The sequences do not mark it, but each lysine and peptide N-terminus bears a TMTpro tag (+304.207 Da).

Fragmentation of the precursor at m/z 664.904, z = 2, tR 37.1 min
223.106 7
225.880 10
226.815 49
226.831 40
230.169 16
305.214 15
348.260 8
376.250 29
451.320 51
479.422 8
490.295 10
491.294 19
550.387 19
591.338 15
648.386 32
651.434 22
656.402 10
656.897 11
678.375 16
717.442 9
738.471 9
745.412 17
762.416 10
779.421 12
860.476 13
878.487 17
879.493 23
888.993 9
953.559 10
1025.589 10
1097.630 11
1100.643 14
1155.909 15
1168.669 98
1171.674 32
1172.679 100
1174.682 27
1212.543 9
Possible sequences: {"ANTSTVK": "secure"}
Modified residues: only the fixed ones; Formula: C45[13C]14H103N11[15N]4O18; Intensity explained: 30%; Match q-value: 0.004; Species: Bdellovibrio bacteriovorus; Neutral mass: 1327.793 Da; Specificity: one end was not made by the enzyme; Residues whose order the peaks leave open: none
Peak annotations:
y1 451.320
b1 376.250
y3 651.434
y2 550.387
b6 878.487
b4 678.375
b3 591.338
whole tag 305.214
b6-H2O 860.476
b5 779.421
y6 953.559
b2 490.295
y4 738.471
a1 348.260

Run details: Digest: trypsin. The instrument was Orbitrap Fusion Lumos.